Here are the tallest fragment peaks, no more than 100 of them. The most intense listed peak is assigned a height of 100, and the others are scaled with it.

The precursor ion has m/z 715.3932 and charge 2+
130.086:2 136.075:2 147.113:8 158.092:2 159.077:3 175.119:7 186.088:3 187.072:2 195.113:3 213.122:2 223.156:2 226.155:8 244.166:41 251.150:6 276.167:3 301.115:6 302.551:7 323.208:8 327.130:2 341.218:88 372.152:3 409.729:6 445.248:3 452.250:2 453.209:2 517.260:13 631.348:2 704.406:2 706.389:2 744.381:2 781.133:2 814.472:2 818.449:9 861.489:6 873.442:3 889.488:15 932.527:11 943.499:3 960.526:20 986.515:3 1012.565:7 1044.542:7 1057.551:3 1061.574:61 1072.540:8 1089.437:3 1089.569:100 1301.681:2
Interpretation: RLTSVFGGAAEPPK [very strong]
Molecular formula: C64H104N18O19 | Precursor mass error: -0.5 ppm | Protein match: Phosphoribulokinase (KK1_000611, A0A151SI13) | Residues: 84-97 | Species: Cajanus cajan | Observed mass: 1428.772 Da | Order not shown by the fragments: R1-V5
Labelled peaks:
y1 147.113
y2 244.166
y3 341.218
y9 873.442
b6 704.406
b8 818.449
b8++ 409.729
b9 889.488
b9++ 445.248
b10 960.526
b11 1089.569
y1-NH3 130.086
y2-H2O 226.155
y3-H2O 323.208
y4-H2O 452.250
b10-NH3 943.499
b11-NH3 1072.540
a9 861.489
a10 932.527
a11 1061.574
precursor-H2O++ 706.389
internal GGA 186.088
internal PP 195.113

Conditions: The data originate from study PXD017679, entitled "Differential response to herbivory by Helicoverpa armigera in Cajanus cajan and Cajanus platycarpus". The sample originates from Cajanus cajan. Conditions of this sample: material: leaf. Protease: trypsin. The spectra were recorded on Q Exactive HF.